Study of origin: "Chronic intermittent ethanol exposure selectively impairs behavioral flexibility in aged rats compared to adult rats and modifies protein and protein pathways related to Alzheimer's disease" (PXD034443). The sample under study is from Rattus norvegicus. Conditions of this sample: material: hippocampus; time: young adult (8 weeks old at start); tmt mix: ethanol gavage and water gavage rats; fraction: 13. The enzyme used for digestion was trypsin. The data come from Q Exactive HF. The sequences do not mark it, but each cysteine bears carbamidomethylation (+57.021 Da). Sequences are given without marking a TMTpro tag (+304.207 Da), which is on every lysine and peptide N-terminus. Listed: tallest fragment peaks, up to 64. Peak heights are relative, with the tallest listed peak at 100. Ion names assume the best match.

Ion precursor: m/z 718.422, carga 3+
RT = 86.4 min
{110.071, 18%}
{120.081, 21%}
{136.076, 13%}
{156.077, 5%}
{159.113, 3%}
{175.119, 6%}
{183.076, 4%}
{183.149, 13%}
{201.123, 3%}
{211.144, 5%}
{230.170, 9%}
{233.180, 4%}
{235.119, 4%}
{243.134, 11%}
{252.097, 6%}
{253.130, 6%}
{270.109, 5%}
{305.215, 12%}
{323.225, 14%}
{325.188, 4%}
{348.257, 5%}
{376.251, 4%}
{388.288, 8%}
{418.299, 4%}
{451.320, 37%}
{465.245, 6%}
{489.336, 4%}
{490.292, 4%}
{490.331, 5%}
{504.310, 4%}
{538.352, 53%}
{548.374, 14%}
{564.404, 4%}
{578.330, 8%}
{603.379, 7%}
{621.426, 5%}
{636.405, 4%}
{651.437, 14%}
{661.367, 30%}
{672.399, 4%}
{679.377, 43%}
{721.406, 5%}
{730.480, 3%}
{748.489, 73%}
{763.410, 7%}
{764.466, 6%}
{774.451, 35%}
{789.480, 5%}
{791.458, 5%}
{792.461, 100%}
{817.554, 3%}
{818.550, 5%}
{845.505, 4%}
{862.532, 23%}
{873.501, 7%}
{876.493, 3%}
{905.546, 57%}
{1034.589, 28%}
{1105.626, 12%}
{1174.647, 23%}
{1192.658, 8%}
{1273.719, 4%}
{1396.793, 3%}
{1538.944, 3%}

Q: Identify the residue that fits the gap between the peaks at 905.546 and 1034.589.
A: The match is glutamate (E): gap 129.043, residue mass 129.043.

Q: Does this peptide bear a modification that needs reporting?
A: None to report.

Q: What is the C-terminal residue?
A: It is lysine (K).

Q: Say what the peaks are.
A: 451.320 = y1 | 538.352 = y2 | 651.437 = y3 | 748.489 = y4 | 862.532 = y5 | 465.245 = b1 | 578.330 = b2 | 679.377 = b3 | 792.461 = b4 | 905.546 = b5 | 1034.589 = b6 | 1105.626 = b7 | 1192.658 = b8 | 730.480 = y4-H2O | 845.505 = y5-NH3 | 672.399 = y10-H2O^2 | 661.367 = b3-H2O | 774.451 = b4-H2O | 1174.647 = b8-H2O | 1273.719 = b9-H2O | 764.466 = a4 | 183.149 = PI-CO internal | 201.123 = IS internal | 211.144 = PI internal | 243.134 = IE internal | 325.188 = NPI internal | 305.215 = tag ion

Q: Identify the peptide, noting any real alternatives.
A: CLTIIEASVNPISK 99%

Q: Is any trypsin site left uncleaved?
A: No missed sites.

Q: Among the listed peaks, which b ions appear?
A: b1, b2, b3, b4, b5, b6, b7 and b8.

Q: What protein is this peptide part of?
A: Leucine-rich repeat-containing protein 7 (Lrrc7, P70587), residues 116 to 129 (not unique: other genes encoding it, 4).

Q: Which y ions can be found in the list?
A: y1, y2, y3, y4 and y5.